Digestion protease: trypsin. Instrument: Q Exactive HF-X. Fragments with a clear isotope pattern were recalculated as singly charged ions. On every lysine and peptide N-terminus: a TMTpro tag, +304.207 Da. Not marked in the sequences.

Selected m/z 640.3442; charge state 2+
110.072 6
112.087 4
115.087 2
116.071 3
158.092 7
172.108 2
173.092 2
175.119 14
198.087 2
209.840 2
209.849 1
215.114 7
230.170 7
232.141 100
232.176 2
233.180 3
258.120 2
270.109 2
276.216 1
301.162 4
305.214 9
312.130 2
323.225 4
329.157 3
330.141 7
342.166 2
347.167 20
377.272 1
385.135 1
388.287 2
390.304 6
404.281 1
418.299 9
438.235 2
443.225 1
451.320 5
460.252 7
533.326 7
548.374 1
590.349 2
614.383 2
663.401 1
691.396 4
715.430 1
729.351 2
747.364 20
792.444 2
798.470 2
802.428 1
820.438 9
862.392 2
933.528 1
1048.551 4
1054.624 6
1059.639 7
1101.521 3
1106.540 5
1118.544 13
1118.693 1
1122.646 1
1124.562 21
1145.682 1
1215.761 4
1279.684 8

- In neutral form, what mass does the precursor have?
  Applying (m/z − 1.00728) × 2 yields 1278.674 Da.

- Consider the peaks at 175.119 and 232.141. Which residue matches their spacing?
  The interval measures 57.022 and matches glycine (G), residue mass 57.021.

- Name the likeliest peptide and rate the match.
  LDGTEIN[Deamidated]GR [99%]

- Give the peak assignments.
  112.09 -> R-NH3 immonium, 158.09 -> y1-NH3, 175.12 -> y1, 215.11 -> y2-NH3, 232.14 -> y2, 305.21 -> cleaved tag, 329.16 -> y3-H2O, 330.14 -> y3-NH3, 347.17 -> y3, 390.30 -> a1, 418.30 -> b1, 443.23 -> y4-NH3, 460.25 -> y4, 533.33 -> b2, 590.35 -> b3, 663.40 -> a4, 691.40 -> b4, 729.35 -> y7-H2O, 747.36 -> y7, 792.44 -> a5, 802.43 -> b5-H2O, 820.44 -> b5, 862.39 -> y8, 933.53 -> b6, 1048.55 -> b7, 1279.68 -> p

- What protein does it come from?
  Serine/arginine-rich splicing factor 6 (SRSF6, Q13247), residues 166 to 174.

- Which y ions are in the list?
  y1, y2, y3, y4, y7 and y8.

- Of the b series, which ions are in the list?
  b1, b2, b3, b4, b5, b6 and b7.